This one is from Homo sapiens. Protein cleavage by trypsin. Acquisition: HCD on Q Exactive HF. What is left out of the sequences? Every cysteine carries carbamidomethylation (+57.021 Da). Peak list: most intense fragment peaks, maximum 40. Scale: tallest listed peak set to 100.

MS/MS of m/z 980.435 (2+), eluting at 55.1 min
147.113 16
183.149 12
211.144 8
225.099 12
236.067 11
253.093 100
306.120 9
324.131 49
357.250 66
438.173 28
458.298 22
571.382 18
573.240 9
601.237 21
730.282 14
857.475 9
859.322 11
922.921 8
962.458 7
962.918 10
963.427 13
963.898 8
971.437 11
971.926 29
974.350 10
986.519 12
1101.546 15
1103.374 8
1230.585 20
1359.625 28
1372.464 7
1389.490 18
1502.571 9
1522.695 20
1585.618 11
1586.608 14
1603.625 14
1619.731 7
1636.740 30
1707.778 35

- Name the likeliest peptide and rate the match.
  1. DHANYEEDENGDITPIK 99%

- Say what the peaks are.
  y1+ at 147.113, y3+ at 357.250, y4+ at 458.298, y5+ at 571.382, y8+ at 857.475, y9+ at 986.519, y10+ at 1101.546, y11+ at 1230.585, y12+ at 1359.625, y13+ at 1522.695, y14+ at 1636.740, y15+ at 1707.778, y16++ at 922.921, b2+ at 253.093, b3+ at 324.131, b4+ at 438.173, b5+ at 601.237, b6+ at 730.282, b7+ at 859.322, b8+ at 974.350, b12+ at 1389.490, b13+ at 1502.571, b14+ at 1603.625, b3-H2O+ at 306.120, b12-NH3+ at 1372.464, b14-H2O+ at 1585.618, a2+ at 225.099, a5+ at 573.240, precursor-H2O++ at 971.437, precursor-NH3++ at 971.926, int. PI-CO at 183.149, int. PI at 211.144, b14-H2O+ isotope at 1586.608

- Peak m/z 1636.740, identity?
  The ion observed at m/z 1636.740 is y14+. It represents the last 14 residues (NYEEDENGDITPIK), charge 1+.

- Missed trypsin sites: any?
  No.